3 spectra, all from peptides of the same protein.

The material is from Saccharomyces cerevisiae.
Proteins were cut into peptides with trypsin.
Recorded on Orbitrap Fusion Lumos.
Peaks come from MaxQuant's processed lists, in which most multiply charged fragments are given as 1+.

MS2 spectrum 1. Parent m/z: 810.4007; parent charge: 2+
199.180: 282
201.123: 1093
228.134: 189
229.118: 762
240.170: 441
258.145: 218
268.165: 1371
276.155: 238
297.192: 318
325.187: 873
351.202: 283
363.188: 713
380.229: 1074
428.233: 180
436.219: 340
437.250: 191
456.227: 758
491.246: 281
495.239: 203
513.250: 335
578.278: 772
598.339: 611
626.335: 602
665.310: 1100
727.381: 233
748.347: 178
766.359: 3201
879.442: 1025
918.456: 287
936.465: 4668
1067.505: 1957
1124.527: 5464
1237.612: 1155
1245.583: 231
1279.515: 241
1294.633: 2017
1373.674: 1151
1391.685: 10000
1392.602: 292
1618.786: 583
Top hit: VEPGLGMGITSSQSEK, confident
Peak identities:
199.180: 282 ?
201.123: 1093 a2
228.134: 189 int(GLG)
229.118: 762 b2
240.170: 441 ?
258.145: 218 y2-H2O
268.165: 1371 int(PGL)
276.155: 238 y2
297.192: 318 ?
325.187: 873 int(PGLG)
351.202: 283 ?
363.188: 713 y3
380.229: 1074 ?
428.233: 180 ?
436.219: 340 ?
437.250: 191 ?
456.227: 758 int(PGLGM)
491.246: 281 y4
495.239: 203 ?
513.250: 335 int(PGLGMG)
578.278: 772 y5
598.339: 611 ?
626.335: 602 ?
665.310: 1100 y6
727.381: 233 ?
748.347: 178 y7-H2O
766.359: 3201 y7
879.442: 1025 y8
918.456: 287 y9-H2O
936.465: 4668 y9
1067.505: 1957 y10
1124.527: 5464 y11
1237.612: 1155 y12
1245.583: 231 ?
1279.515: 241 ?
1294.633: 2017 y13
1373.674: 1151 y14-H2O
1391.685: 10000 y14
1392.602: 292 ?
1618.786: 583 ?

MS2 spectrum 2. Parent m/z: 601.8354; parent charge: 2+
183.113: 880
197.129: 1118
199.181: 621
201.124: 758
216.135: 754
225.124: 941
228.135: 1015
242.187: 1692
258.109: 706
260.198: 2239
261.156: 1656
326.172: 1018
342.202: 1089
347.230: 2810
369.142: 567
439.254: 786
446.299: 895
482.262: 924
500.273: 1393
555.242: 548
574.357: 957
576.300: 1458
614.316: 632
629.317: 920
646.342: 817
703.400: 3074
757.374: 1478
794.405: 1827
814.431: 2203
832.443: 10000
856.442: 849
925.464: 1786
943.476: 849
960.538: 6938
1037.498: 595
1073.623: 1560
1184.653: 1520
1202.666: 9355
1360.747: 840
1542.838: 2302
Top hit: (ac)-SLKEEQVSIK, confident
Peak identities:
183.113: 880 int(SI-H2O)
197.129: 1118 ?
199.181: 621 ?
201.124: 758 int(SI)
216.135: 754 ?
225.124: 941 b2-H2O
228.135: 1015 int(QV)
242.187: 1692 y2-H2O
258.109: 706 int(EQ)
260.198: 2239 y2
261.156: 1656 ?
326.172: 1018 ?
342.202: 1089 ?
347.230: 2810 y3
369.142: 567 ?
439.254: 786 ?
446.299: 895 y4
482.262: 924 b4-H2O
500.273: 1393 b4
555.242: 548 ?
574.357: 957 y5
576.300: 1458 ?
614.316: 632 ?
629.317: 920 b5
646.342: 817 ?
703.400: 3074 y6
757.374: 1478 b6
794.405: 1827 ?
814.431: 2203 y7-H2O
832.443: 10000 y7
856.442: 849 b7
925.464: 1786 b8-H2O
943.476: 849 b8
960.538: 6938 y8
1037.498: 595 ?
1073.623: 1560 y9
1184.653: 1520 ?
1202.666: 9355 precursor
1360.747: 840 ?
1542.838: 2302 ?

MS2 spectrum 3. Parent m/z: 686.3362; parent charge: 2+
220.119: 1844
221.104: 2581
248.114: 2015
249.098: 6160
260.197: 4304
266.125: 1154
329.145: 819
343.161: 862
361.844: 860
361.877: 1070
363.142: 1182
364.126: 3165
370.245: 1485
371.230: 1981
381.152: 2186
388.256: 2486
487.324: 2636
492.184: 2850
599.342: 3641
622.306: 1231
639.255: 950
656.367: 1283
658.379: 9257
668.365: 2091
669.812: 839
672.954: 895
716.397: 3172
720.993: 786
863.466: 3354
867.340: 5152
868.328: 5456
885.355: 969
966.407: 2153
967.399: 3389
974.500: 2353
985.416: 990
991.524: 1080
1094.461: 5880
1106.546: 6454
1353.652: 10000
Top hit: QHDQFNDVQIK, confident
Peak identities:
220.119: 1844 ?
221.104: 2581 ?
248.114: 2015 b2-H2O
249.098: 6160 b2-NH3
260.197: 4304 y2
266.125: 1154 b2
329.145: 819 int(NDV)
343.161: 862 int(DVQ)
361.844: 860 ?
361.877: 1070 ?
363.142: 1182 b3-H2O
364.126: 3165 b3-NH3
370.245: 1485 y3-H2O
371.230: 1981 y3-NH3
381.152: 2186 b3
388.256: 2486 y3
487.324: 2636 y4
492.184: 2850 b4-NH3
599.342: 3641 ?
622.306: 1231 y10^2
639.255: 950 b5-NH3
656.367: 1283 ?
658.379: 9257 ?
668.365: 2091 ?
669.812: 839 ?
672.954: 895 ?
716.397: 3172 y6
720.993: 786 ?
863.466: 3354 y7
867.340: 5152 b7-H2O
868.328: 5456 b7-NH3
885.355: 969 b7
966.407: 2153 b8-H2O
967.399: 3389 b8-NH3
974.500: 2353 y8-NH3
985.416: 990 ?
991.524: 1080 y8
1094.461: 5880 b9-H2O
1106.546: 6454 y9
1353.652: 10000 ?

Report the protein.
Cell division control protein 3 (CDC3, P32457).

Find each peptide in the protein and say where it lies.
SLKEEQVSIK (2-11), QHDQFNDVQIK (20-30), VEPGLGMGITSSQSEK (64-79).

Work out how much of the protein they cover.
Of 520 residues, they cover 37 (7%).